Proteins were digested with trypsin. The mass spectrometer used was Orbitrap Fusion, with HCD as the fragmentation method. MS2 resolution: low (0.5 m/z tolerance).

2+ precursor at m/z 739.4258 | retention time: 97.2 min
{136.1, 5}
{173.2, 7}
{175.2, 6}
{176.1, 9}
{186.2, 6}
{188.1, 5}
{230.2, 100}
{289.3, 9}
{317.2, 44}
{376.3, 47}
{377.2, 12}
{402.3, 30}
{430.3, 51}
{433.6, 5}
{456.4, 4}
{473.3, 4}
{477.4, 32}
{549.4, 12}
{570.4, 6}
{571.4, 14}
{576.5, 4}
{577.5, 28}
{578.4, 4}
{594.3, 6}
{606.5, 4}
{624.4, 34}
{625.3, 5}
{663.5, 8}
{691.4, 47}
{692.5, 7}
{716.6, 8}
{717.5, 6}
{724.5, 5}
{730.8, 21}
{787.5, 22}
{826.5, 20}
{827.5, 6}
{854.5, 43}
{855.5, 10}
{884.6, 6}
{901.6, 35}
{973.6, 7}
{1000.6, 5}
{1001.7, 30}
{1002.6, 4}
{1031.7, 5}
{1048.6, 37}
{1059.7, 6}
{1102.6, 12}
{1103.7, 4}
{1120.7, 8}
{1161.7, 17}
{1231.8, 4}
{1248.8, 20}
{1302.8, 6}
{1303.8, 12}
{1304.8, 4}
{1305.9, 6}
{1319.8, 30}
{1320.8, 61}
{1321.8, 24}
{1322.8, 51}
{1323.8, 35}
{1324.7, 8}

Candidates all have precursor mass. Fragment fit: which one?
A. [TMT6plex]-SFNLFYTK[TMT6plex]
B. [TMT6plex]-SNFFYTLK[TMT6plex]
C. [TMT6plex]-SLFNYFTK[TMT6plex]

[TMT6plex]-SLFNYFTK[TMT6plex], choice C. Match counts for b and y ions: 9 for A, 6 for B and 14 for C.

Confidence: 99%
Explained peaks:
ion	m/z
b2	430.3
b4	691.4
y1	376.3
b1	317.2
b5	854.5
y6	1048.6
y5	901.6
y3	624.4
y2	477.4
a2	402.3
b6	1001.7
b3	577.5
y4	787.5
prec-H2O++	730.8
a5	826.5
y7	1161.7
b7	1102.6
a3	549.4
y1 isotope	377.2
b5 isotope	855.5
a1	289.3
a4	663.5
b4 isotope	692.5
a6	973.6
y5-NH3	884.6
imm(Y)	136.1
y3 isotope	625.3
y6-NH3	1031.7
y3-H2O	606.5
b6 isotope	1002.6
b7 isotope	1103.7
b3 isotope	578.4